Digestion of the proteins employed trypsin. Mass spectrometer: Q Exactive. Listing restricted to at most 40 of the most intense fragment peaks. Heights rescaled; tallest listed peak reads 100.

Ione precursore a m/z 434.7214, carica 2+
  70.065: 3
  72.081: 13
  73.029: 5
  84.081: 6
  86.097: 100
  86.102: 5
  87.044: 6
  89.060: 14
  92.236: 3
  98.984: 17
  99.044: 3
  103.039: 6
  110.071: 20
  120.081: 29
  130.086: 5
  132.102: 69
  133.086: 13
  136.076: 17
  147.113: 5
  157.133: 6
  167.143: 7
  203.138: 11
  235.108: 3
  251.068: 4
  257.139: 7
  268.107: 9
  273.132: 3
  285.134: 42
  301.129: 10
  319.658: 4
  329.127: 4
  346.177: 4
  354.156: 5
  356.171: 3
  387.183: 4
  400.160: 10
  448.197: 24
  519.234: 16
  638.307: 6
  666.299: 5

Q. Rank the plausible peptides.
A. {"FHYAFAL": "95%"}

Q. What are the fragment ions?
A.
imm L/I	86.097
y1	132.102
b2	285.134
imm F	120.081
b3	448.197
imm H	110.071
imm Y	136.076
b4	519.234
y2	203.138
int. HY	301.129
a2	257.139
a5	638.307
b5	666.299
int. HY-CO	273.132
int. YA	235.108

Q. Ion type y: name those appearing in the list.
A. y1 and y2.

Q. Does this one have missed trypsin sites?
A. Zero missed sites.